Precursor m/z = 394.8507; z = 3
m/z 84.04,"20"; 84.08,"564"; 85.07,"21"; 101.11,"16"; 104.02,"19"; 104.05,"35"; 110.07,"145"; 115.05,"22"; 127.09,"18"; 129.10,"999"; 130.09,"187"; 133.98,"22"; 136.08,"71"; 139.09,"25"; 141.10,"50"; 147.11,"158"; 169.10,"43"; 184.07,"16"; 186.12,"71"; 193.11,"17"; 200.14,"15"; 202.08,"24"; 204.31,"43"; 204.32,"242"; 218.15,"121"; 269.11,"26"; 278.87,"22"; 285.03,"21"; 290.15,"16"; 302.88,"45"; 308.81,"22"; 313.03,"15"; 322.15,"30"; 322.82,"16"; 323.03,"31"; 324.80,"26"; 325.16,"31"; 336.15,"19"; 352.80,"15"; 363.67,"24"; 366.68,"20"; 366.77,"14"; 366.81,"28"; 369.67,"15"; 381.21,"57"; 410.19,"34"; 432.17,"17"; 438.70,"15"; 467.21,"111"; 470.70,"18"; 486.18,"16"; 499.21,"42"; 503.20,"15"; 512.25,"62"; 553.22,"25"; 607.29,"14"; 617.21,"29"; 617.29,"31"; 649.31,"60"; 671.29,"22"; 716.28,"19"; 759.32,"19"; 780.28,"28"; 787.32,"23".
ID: GKGGSM(+15.99)HMYAK (99%)
Formula: C49H79N15O15S2; Mass error: -1.6 ppm; Bonds covered: 7 of 10; Order taken from the database: G1-K2, G4-M6
What each peak is:
imm(K-NH3): 84.08
imm(K): 101.11
imm(M): 104.05
imm(H): 110.07
y1-H2O+: 129.10
y1-NH3+: 130.09
imm(Y): 136.08
y1+: 147.11
b2-NH3+: 169.10
internal-GGS-H2O: 184.07
b2+: 186.12
y2-H2O+: 200.14
internal-GGS: 202.08
y2+: 218.15
y5++: 325.16
b7++: 336.15
y3+: 381.21
internal-HMY: 432.17
y8-CH4SO++: 438.70
y9-CH4SO++: 467.21
y8++: 470.70
y9++: 499.21
internal-HMYA: 503.20
y4+: 512.25
b7-CH4SO+: 607.29
y5+: 649.31
b7+: 671.29

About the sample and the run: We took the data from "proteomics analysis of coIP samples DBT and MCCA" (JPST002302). The sample was obtained from Mus musculus. Peptides were produced with trypsin as the protease. Tandem mass spectra were obtained on Q Exactive by means of HCD fragmentation.